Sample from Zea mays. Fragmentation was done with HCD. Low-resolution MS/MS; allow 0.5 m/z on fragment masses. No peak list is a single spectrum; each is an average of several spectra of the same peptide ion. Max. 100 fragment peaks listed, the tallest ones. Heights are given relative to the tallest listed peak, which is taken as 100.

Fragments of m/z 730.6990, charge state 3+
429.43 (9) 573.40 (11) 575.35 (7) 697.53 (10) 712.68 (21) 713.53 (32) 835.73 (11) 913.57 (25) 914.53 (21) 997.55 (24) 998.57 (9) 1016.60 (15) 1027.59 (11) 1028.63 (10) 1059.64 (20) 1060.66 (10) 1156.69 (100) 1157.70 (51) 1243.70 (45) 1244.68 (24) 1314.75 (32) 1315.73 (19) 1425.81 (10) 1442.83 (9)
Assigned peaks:
* 1059.64 = y9
* 1156.69 = y10
* 1243.70 = y11
* 1314.75 = y12
* 1442.83 = y13
* 835.73 = y15(2+)
* 1425.81 = y13-NH3
* 1016.60 = b10-H2O
* 1060.66 = y9 iso1
* 1157.70 = y10 iso1
* 1244.68 = y11 iso1
* 1315.73 = y12 iso1
Candidate sequences:
1) GFTNTVQQASPFSEHLLGEK	good, 90%
Modifications: none | Elemental formula: C97H148N26O32 | Monoisotopic mass: 2189.0753 Da | Residues whose order the peaks leave open: G1-T5, V6-Q7, F12-K20